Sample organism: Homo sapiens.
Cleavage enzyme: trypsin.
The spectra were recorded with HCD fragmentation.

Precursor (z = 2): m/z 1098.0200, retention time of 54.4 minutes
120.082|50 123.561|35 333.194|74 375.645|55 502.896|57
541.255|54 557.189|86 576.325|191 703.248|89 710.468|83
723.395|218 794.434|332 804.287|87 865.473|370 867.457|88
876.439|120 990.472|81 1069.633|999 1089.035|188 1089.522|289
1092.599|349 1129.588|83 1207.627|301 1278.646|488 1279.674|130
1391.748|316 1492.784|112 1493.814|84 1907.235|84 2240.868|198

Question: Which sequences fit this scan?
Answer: SGANDEETLADNIAAFSRWK (99%)

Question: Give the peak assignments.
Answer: y2 at 333.194; y4 at 576.325; y5 at 723.395; y6 at 794.434; y7 at 865.473; y9 at 1092.599; y10 at 1207.627; y11 at 1278.646; y12 at 1391.748; y13 at 1492.784; y17^2 at 990.472; b7 at 703.248; b8 at 804.287; b6-17 at 557.189; precursor-18^2 at 1089.035; precursor-17^2 at 1089.522; F immonium at 120.082

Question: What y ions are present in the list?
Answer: y2, y4, y5, y6, y7, y9, y10, y11, y12, y13 and y17.

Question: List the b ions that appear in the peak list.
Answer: b7 and b8.